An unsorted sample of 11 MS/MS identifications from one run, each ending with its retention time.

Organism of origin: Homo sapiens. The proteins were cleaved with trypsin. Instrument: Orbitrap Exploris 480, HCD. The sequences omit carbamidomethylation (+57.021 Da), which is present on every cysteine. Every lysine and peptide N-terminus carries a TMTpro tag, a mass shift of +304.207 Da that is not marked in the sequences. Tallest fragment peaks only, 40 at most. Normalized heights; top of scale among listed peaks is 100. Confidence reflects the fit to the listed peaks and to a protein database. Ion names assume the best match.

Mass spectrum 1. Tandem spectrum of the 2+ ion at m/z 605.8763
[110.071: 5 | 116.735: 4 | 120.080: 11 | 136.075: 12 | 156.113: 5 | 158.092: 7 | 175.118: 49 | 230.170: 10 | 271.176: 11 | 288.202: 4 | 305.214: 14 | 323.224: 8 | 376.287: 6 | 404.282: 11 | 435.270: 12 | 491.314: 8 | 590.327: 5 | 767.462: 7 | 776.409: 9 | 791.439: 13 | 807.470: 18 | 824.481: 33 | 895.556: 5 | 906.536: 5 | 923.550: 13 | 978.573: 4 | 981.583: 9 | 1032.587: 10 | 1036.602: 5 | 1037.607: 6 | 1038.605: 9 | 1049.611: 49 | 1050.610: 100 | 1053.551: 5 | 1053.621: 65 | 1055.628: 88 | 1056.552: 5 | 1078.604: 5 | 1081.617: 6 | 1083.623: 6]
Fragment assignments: y(1) +R = 175.118; y(2) +I = 288.202; y(7) = 807.470; b(1) +V = 404.282; b(2) +S = 491.314; b(4) +IY = 767.462; b(5) +G = 824.481; b(6) +V = 923.550; y(1)-NH3 = 158.092; y(2)-NH3 = 271.176; y(5)-NH3 = 590.327; a(1) = 376.287; a(6) = 895.556; immonium Y = 136.075; whole tag = 305.214
ID: VSIYGVIR, very strong
Eluted at 77.5 min

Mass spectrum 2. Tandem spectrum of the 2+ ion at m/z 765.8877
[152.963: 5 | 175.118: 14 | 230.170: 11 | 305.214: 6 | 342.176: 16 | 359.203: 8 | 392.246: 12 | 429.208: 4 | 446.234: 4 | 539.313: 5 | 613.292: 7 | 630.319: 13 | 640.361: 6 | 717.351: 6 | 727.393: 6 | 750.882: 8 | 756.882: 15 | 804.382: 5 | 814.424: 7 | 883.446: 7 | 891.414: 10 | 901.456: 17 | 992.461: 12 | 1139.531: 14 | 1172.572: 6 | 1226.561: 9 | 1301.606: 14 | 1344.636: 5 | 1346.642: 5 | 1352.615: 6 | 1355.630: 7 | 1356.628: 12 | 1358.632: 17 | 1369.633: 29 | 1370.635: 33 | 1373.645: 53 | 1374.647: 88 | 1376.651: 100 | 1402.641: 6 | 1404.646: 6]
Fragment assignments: y(1) +R = 175.118; y(3) +PS = 359.203; y(4) +S = 446.234; y(6) +PS = 630.319; y(7) +S = 717.351; y(8) +S = 804.382; y(9) +S = 891.414; y(10) +T = 992.461; y(11) +F = 1139.531; b(1) +S = 392.246; b(2) +F = 539.313; b(3) +T = 640.361; b(4) +S = 727.393; b(5) +S = 814.424; b(6) +S = 901.456; b(9) +PSS = 1172.572; y(3)-NH3 = 342.176; y(4)-NH3 = 429.208; y(6)-NH3 = 613.292; b(6)-H2O = 883.446; p-H2O 2+ = 756.882; whole tag = 305.214
ID: SFTSSSPSSPSR, very strong
Eluted at 35.5 min

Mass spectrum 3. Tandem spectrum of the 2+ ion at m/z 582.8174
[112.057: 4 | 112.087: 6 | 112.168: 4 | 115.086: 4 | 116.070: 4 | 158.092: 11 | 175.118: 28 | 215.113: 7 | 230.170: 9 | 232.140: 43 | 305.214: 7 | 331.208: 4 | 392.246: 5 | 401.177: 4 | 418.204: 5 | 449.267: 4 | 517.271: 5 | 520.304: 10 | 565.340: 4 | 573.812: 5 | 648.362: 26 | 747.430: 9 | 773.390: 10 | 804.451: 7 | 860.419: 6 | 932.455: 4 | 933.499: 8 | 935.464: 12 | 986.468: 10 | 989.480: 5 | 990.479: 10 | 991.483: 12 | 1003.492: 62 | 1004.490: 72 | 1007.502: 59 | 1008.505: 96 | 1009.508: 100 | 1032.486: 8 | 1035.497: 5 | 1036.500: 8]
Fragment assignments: y(1) +R = 175.118; y(2) +G = 232.140; y(4) +GE = 418.204; y(5) +V = 517.271; y(8) +GAQ = 773.390; b(1) +S = 392.246; b(2) +G = 449.267; b(3) +A = 520.304; b(4) +Q = 648.362; b(5) +V = 747.430; b(6) +G = 804.451; b(7) +E = 933.499; y(1)-NH3 = 158.092; y(2)-NH3 = 215.113; y(4)-NH3 = 401.177; p-H2O 2+ = 573.812; immonium R-NH3 = 112.087; whole tag = 305.214
ID: SGAQVGEGR, very strong
Eluted at 21.9 min

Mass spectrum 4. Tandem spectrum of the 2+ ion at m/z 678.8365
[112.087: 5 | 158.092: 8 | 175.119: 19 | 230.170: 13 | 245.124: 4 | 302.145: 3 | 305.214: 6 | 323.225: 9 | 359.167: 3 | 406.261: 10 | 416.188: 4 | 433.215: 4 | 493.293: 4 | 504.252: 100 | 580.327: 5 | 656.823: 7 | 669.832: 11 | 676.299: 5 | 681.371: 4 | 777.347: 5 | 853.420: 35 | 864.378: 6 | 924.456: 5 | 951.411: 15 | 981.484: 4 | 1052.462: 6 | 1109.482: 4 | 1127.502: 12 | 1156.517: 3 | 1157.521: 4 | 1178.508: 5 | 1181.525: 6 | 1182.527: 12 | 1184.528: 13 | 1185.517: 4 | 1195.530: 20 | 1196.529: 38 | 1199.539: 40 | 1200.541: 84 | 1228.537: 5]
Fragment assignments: y(1) +R = 175.119; y(5) = 433.215; y(6) +A = 504.252; y(8) +GD = 676.299; y(9) +T = 777.347; y(10) +S = 864.378; y(11) +S = 951.411; b(1) +T = 406.261; b(2) +S = 493.293; b(3) +S = 580.327; b(4) +T = 681.371; b(6) +GD = 853.420; b(7) +A = 924.456; b(8) +G = 981.484; y(1)-NH3 = 158.092; y(2)-NH3 = 245.124; y(3)-NH3 = 302.145; y(4)-NH3 = 359.167; y(5)-NH3 = 416.188; p-H2O 2+ = 669.832; immonium R-NH3 = 112.087; whole tag = 305.214
ID: TSSTGDAGGGSR, very strong
Eluted at 18.6 min

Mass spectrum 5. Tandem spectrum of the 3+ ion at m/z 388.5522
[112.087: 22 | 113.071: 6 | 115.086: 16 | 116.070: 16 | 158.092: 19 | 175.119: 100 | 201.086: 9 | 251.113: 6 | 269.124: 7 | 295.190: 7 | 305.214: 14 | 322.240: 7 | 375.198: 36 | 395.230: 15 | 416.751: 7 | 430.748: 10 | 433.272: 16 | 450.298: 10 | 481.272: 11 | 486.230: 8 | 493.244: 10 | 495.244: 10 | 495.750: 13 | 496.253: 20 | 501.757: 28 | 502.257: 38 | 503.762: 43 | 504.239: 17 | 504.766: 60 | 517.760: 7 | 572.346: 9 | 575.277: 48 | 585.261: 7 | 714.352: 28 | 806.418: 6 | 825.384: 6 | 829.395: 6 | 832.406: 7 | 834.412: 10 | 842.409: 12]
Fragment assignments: y(1) +R = 175.119; y(3) +AE = 375.198; y(4) +E = 504.239; y(5) +A = 575.277; b(1) +Q = 433.272; b(2) 2+ +R = 295.190; b(4) 2+ +AE = 395.230; b(5) 2+ +A = 430.748; y(1)-NH3 = 158.092; y(4)-H2O = 486.230; y(6)-NH3 = 714.352; b(2)-NH3 = 572.346; internal AE = 201.086; immonium R-NH3 = 112.087; whole tag = 305.214
ID: QRAEAER, very strong
Eluted at 15.6 min

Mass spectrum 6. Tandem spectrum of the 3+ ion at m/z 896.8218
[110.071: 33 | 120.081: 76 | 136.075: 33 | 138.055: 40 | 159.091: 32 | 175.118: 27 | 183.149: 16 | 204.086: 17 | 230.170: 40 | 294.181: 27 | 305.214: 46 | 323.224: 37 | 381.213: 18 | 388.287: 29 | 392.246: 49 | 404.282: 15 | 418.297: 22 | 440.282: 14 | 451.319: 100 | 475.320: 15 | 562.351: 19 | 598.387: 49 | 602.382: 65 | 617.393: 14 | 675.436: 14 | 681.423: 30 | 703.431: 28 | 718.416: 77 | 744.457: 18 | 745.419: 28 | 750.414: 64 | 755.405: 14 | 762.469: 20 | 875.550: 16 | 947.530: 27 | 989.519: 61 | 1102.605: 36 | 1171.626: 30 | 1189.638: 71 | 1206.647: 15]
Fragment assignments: y(1) +K = 451.319; y(2) +F = 598.387; y(3) +M(ox) = 745.419; y(7) = 1206.647; y(10) 2+ +PPV = 750.414; b(1) +S = 392.246; b(3) +PI = 602.382; b(4) +T = 703.431; b(7) +GND = 989.519; b(8) +L = 1102.605; b(9) +S = 1189.638; y(3)-CH4SO = 681.423; y(10)-CH4SO 2+ = 718.416; b(9)-H2O = 1171.626; a(4) = 675.436; internal PPV = 294.181; internal SPPV = 381.213; immonium F = 120.081; whole tag = 305.214
ID: SPITGNDLSPPVSFNLM(ox)FK, very strong
Eluted at 101.5 min

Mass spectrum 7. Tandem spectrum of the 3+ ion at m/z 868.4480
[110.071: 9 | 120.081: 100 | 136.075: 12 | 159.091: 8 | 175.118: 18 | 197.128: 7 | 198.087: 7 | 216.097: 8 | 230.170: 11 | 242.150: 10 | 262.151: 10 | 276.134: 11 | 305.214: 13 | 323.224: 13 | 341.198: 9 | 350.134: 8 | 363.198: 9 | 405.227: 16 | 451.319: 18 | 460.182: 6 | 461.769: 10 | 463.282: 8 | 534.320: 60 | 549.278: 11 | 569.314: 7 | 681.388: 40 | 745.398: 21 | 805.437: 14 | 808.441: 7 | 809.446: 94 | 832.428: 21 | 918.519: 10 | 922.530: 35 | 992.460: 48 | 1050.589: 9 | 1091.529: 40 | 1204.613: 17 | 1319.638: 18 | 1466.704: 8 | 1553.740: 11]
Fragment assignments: y(1) +R = 175.118; y(2) +S = 262.151; y(3) +T = 363.198; y(4) +W = 549.278; y(6) +PV = 745.398; y(7) +S = 832.428; y(8) +C = 992.460; y(9) +V = 1091.529; y(10) +I = 1204.613; y(11) +D = 1319.638; y(12) +F = 1466.704; y(13) +S = 1553.740; b(2) +SA = 463.282; b(3) +A = 534.320; b(4) +F = 681.388; b(5) +Q = 809.446; b(6) +I = 922.530; b(7) +Q = 1050.589; internal PV = 197.128; internal QS-H2O = 198.087; internal QS = 216.097; internal QI = 242.150; internal FQ = 276.134; internal SFD = 350.134; immonium F = 120.081; immonium W = 159.091; whole tag = 305.214
ID: SAAFQIQSFDIVCSPVWTSR, very strong
Eluted at 103.0 min

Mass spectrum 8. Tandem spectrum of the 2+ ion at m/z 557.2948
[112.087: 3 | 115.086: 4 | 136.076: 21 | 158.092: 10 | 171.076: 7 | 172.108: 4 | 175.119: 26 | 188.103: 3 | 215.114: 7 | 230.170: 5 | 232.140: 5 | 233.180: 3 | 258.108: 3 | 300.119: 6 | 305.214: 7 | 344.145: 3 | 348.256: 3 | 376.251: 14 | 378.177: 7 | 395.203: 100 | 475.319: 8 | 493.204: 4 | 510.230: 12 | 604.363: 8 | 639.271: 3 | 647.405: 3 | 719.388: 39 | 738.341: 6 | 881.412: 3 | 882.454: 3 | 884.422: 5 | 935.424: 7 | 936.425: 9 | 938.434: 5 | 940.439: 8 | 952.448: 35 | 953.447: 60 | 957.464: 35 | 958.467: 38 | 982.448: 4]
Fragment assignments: y(1) +R = 175.119; y(2) +G = 232.140; y(3) +Y = 395.203; y(4) +D = 510.230; y(5) +E = 639.271; y(6) +V = 738.341; b(1) +A = 376.251; b(2) +V = 475.319; b(3) +E = 604.363; b(4) +D = 719.388; b(5) +Y = 882.454; y(1)-NH3 = 158.092; y(2)-NH3 = 215.114; y(3)-NH3 = 378.177; y(4)-NH3 = 493.204; a(1) = 348.256; internal VED = 344.145; immonium R-NH3 = 112.087; immonium Y = 136.076; whole tag = 305.214
ID: AVEDYGR, very strong
Eluted at 32.8 min

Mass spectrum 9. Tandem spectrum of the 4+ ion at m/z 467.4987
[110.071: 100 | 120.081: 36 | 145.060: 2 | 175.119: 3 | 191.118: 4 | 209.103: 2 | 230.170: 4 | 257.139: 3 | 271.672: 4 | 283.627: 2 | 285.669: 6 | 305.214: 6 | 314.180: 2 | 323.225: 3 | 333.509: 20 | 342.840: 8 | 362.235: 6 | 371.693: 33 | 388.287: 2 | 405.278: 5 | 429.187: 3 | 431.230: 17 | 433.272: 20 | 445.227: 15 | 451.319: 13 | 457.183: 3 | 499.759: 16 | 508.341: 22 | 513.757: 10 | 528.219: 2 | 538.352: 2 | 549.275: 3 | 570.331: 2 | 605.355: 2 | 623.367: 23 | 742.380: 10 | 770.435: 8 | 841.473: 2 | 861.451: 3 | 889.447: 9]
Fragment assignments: y(1) +K = 451.319; y(2) +G = 508.341; y(3) +D = 623.367; y(4) +F = 770.435; y(5) +A = 841.473; b(1) +G = 362.235; b(2) +A = 433.272; b(3) +H = 570.331; b(3) 2+ = 285.669; b(4) 2+ +G = 314.180; b(5) +D = 742.380; b(5) 2+ = 371.693; b(6) +F = 889.447; b(6) 2+ = 445.227; b(7) 2+ +H = 513.757; b(7) 3+ = 342.840; b(8) 2+ +A = 549.275; y(3)-H2O = 605.355; a(2) = 405.278; a(6) = 861.451; internal AH = 209.103; internal HGDF = 457.183; immonium H = 110.071; immonium F = 120.081; whole tag = 305.214
ID: GAHGDFHAFDGK, very strong
Eluted at 44.3 min

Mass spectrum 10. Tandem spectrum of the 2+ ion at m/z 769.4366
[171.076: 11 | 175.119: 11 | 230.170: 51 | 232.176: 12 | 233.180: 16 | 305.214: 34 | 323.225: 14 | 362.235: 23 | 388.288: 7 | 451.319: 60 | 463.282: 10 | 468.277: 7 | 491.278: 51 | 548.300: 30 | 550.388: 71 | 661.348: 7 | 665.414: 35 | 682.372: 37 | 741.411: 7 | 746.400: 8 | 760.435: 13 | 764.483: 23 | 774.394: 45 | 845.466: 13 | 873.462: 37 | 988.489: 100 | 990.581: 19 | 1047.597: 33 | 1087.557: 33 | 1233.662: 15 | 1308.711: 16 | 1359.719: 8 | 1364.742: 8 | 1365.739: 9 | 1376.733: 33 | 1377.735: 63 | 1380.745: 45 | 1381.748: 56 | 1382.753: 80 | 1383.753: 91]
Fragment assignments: y(1) +K = 451.319; y(2) +V = 550.388; y(3) +D = 665.414; y(4) +V = 764.483; y(6) +PE = 990.581; y(7) +G = 1047.597; b(1) +G = 362.235; b(2) +E = 491.278; b(3) +G = 548.300; b(5) +PE = 774.394; b(6) +V = 873.462; b(7) +D = 988.489; b(8) +V = 1087.557; a(2) = 463.282; a(5) = 746.400; a(6) = 845.466; p-H2O 2+ = 760.435; whole tag = 305.214
ID: GEGPEVDVK, very strong
Eluted at 52.9 min

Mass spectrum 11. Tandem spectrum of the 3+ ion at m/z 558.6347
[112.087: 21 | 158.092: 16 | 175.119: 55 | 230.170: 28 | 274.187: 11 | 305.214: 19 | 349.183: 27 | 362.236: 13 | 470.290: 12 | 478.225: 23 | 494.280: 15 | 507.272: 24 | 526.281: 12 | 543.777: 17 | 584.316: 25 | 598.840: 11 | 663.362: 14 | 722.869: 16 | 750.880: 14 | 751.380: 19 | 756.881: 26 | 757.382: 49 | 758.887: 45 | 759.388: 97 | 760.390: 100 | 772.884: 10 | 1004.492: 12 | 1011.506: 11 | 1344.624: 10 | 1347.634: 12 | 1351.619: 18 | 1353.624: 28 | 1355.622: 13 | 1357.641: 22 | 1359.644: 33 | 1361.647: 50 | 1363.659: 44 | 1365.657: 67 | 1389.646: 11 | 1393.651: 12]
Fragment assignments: y(1) +R = 175.119; y(3) +SS = 349.183; y(4) +E = 478.225; y(7) 2+ +KQE = 584.316; b(2) +SD = 507.272; b(3) 2+ +K = 470.290; b(5) 2+ +QE = 598.840; b(6) 2+ +E = 663.362; y(1)-NH3 = 158.092; immonium R-NH3 = 112.087; whole tag = 305.214
ID: SDKQEESSR, very strong
Eluted at 20.6 min